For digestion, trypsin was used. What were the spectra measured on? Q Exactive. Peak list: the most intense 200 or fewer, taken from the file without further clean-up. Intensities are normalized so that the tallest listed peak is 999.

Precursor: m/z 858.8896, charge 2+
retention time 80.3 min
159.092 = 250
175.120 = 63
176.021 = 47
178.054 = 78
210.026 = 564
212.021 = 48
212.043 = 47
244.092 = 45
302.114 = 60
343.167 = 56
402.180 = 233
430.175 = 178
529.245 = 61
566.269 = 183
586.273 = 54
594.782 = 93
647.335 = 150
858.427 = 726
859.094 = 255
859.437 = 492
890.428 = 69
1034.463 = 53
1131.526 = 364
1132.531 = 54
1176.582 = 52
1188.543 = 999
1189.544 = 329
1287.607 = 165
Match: GADWVGPGSGADAAMQAR
Certainty: strong, 90%
Close rivals: nothing close
PTMs: none
Chemical formula: C71H109N23O25S
Calculated monoisotopic mass: 1715.7686 Da
Mass error: -2.3 ppm
Matched intensity: 59%
Backbone bonds with an ion: 8 of 17
Measured neutral mass: 1715.765 Da
Residues the ladder does not order: G1-D3, G8-S9, G10-D12, A13-A17
Matched peaks:
| m/z | ion |
|---|---|
| 175.120 | y1+ +R |
| 647.335 | y6+ |
| 890.428 | y9+ +GAD |
| 1034.463 | y11+ +GS |
| 1131.526 | y12+ +P |
| 566.269 | y12++ |
| 1188.543 | y13+ +G |
| 594.782 | y13++ |
| 1287.607 | y14+ +V |
| 244.092 | b3+ +GAD |
| 430.175 | b4+ +W |
| 529.245 | b5+ +V |
| 586.273 | b6+ +G |
| 402.180 | a4+ |
| 302.114 | internal DW |
| 159.092 | immonium W |
| 1132.531 | y12+ isotope |
| 1189.544 | y13+ isotope |